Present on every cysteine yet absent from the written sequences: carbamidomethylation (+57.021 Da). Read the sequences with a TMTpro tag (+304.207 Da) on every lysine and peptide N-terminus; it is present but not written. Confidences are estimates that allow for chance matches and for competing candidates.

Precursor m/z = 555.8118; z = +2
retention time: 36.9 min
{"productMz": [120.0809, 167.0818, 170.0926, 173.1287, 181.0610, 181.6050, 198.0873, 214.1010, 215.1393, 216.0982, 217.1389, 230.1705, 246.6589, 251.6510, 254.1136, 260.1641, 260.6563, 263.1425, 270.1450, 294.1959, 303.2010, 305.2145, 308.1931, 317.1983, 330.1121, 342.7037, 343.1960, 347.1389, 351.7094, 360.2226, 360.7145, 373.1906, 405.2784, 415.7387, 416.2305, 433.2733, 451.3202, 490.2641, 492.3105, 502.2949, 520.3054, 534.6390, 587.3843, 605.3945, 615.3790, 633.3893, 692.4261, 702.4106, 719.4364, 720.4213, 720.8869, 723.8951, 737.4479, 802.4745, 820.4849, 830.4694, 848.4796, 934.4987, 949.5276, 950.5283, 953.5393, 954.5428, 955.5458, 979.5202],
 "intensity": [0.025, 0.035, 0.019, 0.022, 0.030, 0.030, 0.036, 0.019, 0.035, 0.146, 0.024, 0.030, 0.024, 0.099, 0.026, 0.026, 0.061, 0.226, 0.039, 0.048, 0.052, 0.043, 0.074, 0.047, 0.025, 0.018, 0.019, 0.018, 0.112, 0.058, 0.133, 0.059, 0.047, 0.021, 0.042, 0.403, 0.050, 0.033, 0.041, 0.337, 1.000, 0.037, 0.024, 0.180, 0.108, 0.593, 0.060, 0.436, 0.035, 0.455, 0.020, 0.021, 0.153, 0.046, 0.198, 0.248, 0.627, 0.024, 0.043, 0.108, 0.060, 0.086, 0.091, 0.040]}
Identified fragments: 263.1425 -> y2 | 433.2733 -> b1 | 520.3054 -> b2 | 633.3893 -> b3 | 720.4213 -> b4 | 848.4796 -> b5 | 979.5202 -> b6 | 373.1906 -> y3-H2O | 502.2949 -> b2-H2O | 615.3790 -> b3-H2O | 702.4106 -> b4-H2O | 830.4694 -> b5-H2O | 405.2784 -> a1 | 492.3105 -> a2 | 605.3945 -> a3 | 692.4261 -> a4 | 820.4849 -> a5 | 198.0873 -> internal SQ-H2O | 216.0982 -> internal SQ | 347.1389 -> internal SQM | 305.2145 -> tag ion
Shortlist:
#1 QSLSQML	99%
Elemental formula: C41[13C]7H84N10[15N]2O15S
Calculated mass: 1109.6075 Da
Organism: Mus musculus
Peptide ends: one end was not made by the enzyme

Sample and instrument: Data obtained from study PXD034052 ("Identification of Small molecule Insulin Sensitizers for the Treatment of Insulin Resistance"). This sample is of Mus musculus origin. Sample conditions: multiplex: pooled TMTpro-16plex channels of mixed experimental conditions. Protease for the digest: trypsin. Spectra were acquired by HCD fragmentation; the instrument was Orbitrap Eclipse.